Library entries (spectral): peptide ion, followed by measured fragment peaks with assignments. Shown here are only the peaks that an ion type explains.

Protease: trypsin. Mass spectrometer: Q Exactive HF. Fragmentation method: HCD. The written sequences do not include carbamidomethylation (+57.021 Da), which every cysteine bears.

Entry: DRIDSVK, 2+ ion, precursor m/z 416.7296
129.102; 59 "y1-H2O"
130.086; 73 "y1-NH3"
147.113; 75 "y1"
246.181; 5 "y2"
255.108; 12 "b2-NH3"
272.135; 9 "b2"
333.213; 15 "y3"
359.216; 23 "y6²⁺"
368.192; 2 "b3-NH3"
385.219; 7 "b3"
407.724; 5 "p-H2O²⁺"
448.243; 2 "y4"
472.251; 6 "a4"
500.246; 52 "b4"
559.283; 11 "a5"
561.323; 5 "y5"
569.268; 20 "b5-H2O"
570.256; 2 "b5-NH3"
587.278; 100 "b5"
658.352; 48 "a6"
668.334; 6 "b6-H2O"
686.347; 30 "b6"
Confidence in the match: 99%

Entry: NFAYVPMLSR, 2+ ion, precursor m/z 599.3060
120.080; 57 "F immonium"
136.075; 66 "Y immonium"
158.092; 3 "y1-NH3"
173.128; 3 "internal LS-CO"
175.118; 14 "y1"
191.117; 3 "internal FA-CO"
201.104; 4 "internal PM-CO"
201.122; 3 "internal LS"
207.112; 4 "internal AY-CO"
219.112; 2 "internal FA"
229.099; 7 "internal PM"
234.122; 83 "a2"
235.106; 3 "internal AY"
245.091; 16 "b2-NH3"
262.117; 64 "b2"
262.151; 4 "y2"
302.166; 4 "y5²⁺"
315.143; 7 "b3-H2O"
316.127; 11 "b3-NH3"
333.154; 55 "b3"
342.182; 6 "internal PML"
358.207; 3 "y3-NH3"
382.174; 4 "internal FAY"
479.191; 3 "b4-NH3"
496.216; 5 "b4"
586.299; 13 "y5-NH3"
603.325; 100 "y5"
702.393; 38 "y6"
865.455; 77 "y7"
936.492; 92 "y8"
Confidence in the match: 99%

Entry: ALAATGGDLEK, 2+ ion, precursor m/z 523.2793
115.087; 6 "internal AA-CO"
129.103; 3 "y1-H2O"
130.087; 3 "y1-NH3"
143.082; 3 "internal AA"
147.113; 7 "y1"
157.134; 100 "a2"
173.093; 2 "internal AT"
185.129; 43 "b2"
226.118; 3 "internal AAT-H2O"
243.134; 2 "internal LE"
244.130; 3 "internal AAT"
256.166; 23 "b3"
258.144; 4 "y2-H2O"
276.155; 5 "y2"
299.208; 2 "a4"
327.203; 2 "b4"
331.125; 5 "internal TGGD"
343.163; 1 "internal GGDL"
360.183; 3 "y7²⁺"
386.695; 4 "y8-H2O²⁺"
389.239; 8 "y3"
422.214; 5 "y9-H2O²⁺"
504.266; 2 "y4"
561.287; 5 "y5"
618.310; 22 "y6"
701.351; 3 "y7-H2O"
719.357; 36 "y7"
772.383; 4 "y8-H2O"
790.395; 31 "y8"
843.417; 6 "y9-H2O"
861.431; 56 "y9"
Confidence in the match: 99%

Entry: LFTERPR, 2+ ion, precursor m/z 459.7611
112.087; 7 "R-NH3 immonium"
120.081; 100 "F immonium"
158.092; 9 "y1-NH3"
175.119; 44 "y1"
233.165; 96 "a2"
261.160; 23 "b2"
272.172; 28 "y2"
329.685; 10 "y5²⁺"
403.220; 48 "y6²⁺"
411.246; 8 "y3-NH3"
428.272; 10 "y3"
450.755; 23 "p-H2O²⁺"
540.291; 14 "y4-NH3"
557.315; 8 "y4"
641.337; 78 "y5-NH3"
647.350; 13 "b5"
658.363; 44 "y5"
744.404; 7 "b6"
788.406; 47 "y6-NH3"
805.427; 17 "y6"
Confidence in the match: 99%